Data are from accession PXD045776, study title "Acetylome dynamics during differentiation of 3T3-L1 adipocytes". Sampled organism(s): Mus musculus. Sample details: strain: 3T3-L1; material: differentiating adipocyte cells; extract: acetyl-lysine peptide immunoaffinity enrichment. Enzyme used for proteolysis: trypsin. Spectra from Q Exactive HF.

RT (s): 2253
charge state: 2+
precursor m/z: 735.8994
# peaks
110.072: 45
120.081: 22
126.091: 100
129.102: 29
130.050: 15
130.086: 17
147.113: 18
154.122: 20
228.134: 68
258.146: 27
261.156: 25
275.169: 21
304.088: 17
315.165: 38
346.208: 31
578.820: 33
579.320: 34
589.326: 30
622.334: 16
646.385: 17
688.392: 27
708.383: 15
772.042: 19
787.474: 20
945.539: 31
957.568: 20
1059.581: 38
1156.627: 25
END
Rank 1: INSPNSK(ac)VNTLNK (0.99)
Mods: acetylation on K7 | Precursor error: +0.3 ppm | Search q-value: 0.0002 | Protein match: Trifunctional enzyme subunit alpha, mitochondrial (Hadha, Q8BMS1) | Measured neutral mass: 1469.784 Da
Ion assignments:
m/z 126.091: imm K(ac)-NH3
m/z 129.102: y1-H2O
m/z 130.086: y1-NH3
m/z 147.113: y1
m/z 228.134: b2
m/z 258.146: int SK(ac)
m/z 261.156: y2
m/z 315.165: b3
m/z 578.820: y10 2+
m/z 579.320: y10 2+ 13C
m/z 589.326: y5
m/z 622.334: y11 2+
m/z 688.392: y6
m/z 945.539: y8
m/z 1059.581: y9
m/z 1156.627: y10